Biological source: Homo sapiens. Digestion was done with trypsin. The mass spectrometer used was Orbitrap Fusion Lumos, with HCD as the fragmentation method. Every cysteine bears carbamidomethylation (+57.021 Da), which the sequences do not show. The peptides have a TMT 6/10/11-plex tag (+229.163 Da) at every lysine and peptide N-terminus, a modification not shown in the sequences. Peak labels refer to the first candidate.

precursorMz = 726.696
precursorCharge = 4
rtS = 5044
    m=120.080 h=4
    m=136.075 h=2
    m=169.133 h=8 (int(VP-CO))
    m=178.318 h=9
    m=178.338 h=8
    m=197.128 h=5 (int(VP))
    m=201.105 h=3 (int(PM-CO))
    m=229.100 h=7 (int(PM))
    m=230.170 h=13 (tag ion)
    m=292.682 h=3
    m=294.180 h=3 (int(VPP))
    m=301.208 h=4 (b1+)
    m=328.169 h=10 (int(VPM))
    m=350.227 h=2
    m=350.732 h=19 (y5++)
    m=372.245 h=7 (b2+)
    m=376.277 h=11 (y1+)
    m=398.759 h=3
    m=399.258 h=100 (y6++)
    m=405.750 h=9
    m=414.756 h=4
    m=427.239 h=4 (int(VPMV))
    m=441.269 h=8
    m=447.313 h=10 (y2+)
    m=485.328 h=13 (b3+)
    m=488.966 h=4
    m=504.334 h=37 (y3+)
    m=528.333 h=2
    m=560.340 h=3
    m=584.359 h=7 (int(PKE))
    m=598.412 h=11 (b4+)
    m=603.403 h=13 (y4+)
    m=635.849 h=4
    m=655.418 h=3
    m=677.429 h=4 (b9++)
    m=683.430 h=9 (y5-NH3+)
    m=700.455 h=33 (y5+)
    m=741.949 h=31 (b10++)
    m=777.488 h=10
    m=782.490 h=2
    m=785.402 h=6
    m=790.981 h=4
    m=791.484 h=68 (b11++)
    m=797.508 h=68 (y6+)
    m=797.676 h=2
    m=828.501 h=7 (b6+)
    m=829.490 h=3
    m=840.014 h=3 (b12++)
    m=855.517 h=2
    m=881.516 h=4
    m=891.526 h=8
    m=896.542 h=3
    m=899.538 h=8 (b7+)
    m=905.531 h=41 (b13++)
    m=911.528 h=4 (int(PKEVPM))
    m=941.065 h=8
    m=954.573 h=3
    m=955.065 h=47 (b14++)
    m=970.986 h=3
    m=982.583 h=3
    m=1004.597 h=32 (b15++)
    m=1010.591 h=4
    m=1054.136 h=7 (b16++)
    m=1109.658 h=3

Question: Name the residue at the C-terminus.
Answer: The residue is lysine (K).

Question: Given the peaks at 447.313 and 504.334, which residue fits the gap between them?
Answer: It works out to 57.021, which fits glycine (G) (residue mass 57.021).

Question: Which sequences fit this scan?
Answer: AAILETAPKEVPMVVVPPVGAK (prob. 0.99)

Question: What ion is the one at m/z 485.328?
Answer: At m/z 485.328 the ion is b3+, which denotes the first 3 residues (AAI), charge 1+.